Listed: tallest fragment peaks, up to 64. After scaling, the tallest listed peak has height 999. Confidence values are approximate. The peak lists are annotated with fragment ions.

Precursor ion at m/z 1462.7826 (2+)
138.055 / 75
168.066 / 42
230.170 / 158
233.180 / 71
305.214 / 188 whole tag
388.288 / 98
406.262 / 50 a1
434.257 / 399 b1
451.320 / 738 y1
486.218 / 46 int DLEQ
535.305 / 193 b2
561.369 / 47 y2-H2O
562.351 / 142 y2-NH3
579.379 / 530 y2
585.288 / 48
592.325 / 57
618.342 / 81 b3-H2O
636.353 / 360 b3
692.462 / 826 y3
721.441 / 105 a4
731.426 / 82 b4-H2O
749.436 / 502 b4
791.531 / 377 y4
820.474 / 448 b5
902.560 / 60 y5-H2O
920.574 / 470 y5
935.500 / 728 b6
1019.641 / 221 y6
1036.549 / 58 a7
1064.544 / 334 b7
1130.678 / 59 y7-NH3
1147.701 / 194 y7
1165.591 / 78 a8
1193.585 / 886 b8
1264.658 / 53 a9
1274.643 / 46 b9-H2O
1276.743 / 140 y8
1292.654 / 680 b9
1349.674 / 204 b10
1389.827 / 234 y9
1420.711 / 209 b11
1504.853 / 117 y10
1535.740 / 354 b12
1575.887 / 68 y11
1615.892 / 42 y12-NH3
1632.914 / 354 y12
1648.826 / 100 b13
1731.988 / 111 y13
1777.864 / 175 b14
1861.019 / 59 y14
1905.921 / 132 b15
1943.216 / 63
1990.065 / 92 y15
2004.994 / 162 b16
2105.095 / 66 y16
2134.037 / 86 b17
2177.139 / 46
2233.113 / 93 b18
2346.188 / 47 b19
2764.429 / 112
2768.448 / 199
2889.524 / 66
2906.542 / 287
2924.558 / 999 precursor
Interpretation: [TMTpro]-ETTLAN[Deamidated]EEVGADLEQVEVLQK[TMTpro]
Est. probability: 0.99
PTMs: a TMTpro tag on the N-terminus, deamidation on N6 and a TMTpro tag on K21; Formula: C114[13C]14H212N26[15N]4O46; Calculated monoisotopic mass: 2923.5523 Da; Precursor mass error: -0.6 ppm; Protein: Spectrin alpha chain, non-erythrocytic 1 (SPTAN1, A0A9F2WB58); Protein positions: 1123-1143; Measured neutral mass: 2923.551 Da

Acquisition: Species of origin: Python bivittatus. Sample conditions: material: heart ventricle tissue; mixed: pooled feeding timepoints (TMT multiplex). Digested with trypsin. The mass spectrometer used for acquisition was Q Exactive HF-X. Processing: isotope clusters collapsed and converted to charge 1; other peaks left as measured.